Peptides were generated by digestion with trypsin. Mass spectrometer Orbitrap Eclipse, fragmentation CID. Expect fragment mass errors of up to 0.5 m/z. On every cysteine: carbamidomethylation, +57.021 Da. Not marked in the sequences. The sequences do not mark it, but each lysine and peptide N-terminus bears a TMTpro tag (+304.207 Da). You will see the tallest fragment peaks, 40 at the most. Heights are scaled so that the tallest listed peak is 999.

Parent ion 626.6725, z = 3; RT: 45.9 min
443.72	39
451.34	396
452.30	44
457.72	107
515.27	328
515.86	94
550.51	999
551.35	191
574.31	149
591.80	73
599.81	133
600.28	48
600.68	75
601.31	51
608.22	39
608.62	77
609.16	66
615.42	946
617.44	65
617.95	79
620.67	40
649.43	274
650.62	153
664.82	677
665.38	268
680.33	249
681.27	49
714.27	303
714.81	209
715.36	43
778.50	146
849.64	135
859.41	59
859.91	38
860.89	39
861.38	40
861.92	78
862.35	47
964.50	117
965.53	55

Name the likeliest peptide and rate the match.
1) SCGAPHDAEVVK (0.99)

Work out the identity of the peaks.
y1 at 451.34; y1 isotope at 452.30; b6++ at 457.72; b7++ at 515.27; y2 at 550.51; y8++ at 599.81; b3 at 609.16; b9++ at 615.42; y3 at 649.43; y3 isotope at 650.62; b10++ at 664.82; b4 at 680.33; b4 isotope at 681.27; b11++ at 714.27; y4 at 778.50; y5 at 849.64; y6 at 964.50; y6 isotope at 965.53

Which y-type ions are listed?
y1, y2, y3, y4, y5, y6 and y8.

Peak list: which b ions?
b3, b4, b6, b7, b9, b10 and b11.

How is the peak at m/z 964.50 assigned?
What appears at m/z 964.50 is y6, namely the last 6 residues (DAEVVK), charge 1+.

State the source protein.
Septum formation-related domain-containing protein (KY5_0553c, A0A291Q1F0), residues 103 to 114.